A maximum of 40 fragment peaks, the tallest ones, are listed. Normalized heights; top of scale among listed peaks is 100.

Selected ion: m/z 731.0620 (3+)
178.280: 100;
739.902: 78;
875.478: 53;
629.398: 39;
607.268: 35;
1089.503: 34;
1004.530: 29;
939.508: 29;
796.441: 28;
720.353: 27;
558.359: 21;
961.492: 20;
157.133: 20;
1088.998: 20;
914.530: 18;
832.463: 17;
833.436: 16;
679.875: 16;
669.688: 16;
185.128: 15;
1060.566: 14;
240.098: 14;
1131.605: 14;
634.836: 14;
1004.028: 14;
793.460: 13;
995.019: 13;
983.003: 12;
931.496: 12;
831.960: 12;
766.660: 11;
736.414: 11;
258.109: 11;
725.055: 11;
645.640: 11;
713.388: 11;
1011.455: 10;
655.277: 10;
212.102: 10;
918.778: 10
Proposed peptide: ALEQSALPIHAVQLIEDTSR - 0.99
Mods: none | Calculated mass: 2190.1644 Da | Intensity explained: 62% | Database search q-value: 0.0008 | Protein match: Gamma-glutamyl phosphate reductase (proA, P39821)
What each peak is: 607.268: y5, 720.353: y6, 833.436: y7, 961.492: y8, 634.836: y11++, 739.902: y13++, 796.441: y14++, 831.960: y15++, 875.478: y16++, 939.508: y17++, 1004.028: y18++, 669.688: y18+++, 185.128: b2, 713.388: b7, 1060.566: b10, 1131.605: b11, 679.875: b13++, 736.414: b14++, 995.019: y18-H2O++, 157.133: a2, 725.055: p-H2O+++, 240.098: internal EQ-H2O, 258.109: internal EQ, 832.463: y15++ M+1, 1004.530: y18++ M+1

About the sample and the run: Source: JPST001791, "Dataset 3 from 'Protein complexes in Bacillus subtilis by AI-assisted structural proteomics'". The biological material was derived from Bacillus subtilis subsp. subtilis str. 168. Recorded for this sample: strain: 168; material: cells, soluble proteome; treatment: in-cell crosslinking with DSSO; extract: crosslinked peptides enriched by cation exchange and size exclusion chromatography. Protein cleavage by trypsin. MS used: Orbitrap Fusion Lumos.